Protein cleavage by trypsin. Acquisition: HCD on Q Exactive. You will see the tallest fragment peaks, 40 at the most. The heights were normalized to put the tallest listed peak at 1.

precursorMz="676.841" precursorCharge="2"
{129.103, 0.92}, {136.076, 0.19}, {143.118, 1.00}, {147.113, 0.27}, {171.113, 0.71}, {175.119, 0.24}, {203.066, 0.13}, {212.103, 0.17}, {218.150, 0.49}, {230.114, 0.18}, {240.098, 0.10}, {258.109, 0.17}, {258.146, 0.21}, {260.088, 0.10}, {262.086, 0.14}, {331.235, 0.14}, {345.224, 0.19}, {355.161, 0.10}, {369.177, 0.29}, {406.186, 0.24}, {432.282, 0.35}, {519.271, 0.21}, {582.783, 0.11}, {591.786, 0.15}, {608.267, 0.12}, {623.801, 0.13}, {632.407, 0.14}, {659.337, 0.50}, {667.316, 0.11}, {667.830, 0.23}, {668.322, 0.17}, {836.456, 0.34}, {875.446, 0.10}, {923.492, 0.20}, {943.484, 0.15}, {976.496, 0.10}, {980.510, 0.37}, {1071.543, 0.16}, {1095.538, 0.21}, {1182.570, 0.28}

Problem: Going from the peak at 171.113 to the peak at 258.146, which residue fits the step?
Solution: The residue mass of serine (S) is 87.032, which matches the gap of 87.033.

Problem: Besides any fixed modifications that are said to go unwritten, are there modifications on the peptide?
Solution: Yes, it carries oxidation on M8.

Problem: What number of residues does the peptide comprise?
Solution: The peptide has 14 residues.

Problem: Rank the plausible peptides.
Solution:
1. GLSDGSGM(ox)TVTIAK (very strong, 99%)

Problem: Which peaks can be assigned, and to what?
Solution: 129.103 (y1-H2O), 143.118 (a2), 147.113 (y1), 171.113 (b2), 203.066 (SD internal), 218.150 (y2), 258.146 (b3), 260.088 (SDG internal), 331.235 (y3), 355.161 (b4-H2O), 432.282 (y4), 582.783 (y12-H2O++), 591.786 (y12++), 667.830 (parent-H2O++), 668.322 (parent-NH3++), 836.456 (y8), 923.492 (y9), 980.510 (y10), 1095.538 (y11), 1182.570 (y12)

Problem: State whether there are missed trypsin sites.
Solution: It has none.

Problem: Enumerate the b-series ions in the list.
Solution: b2 and b3.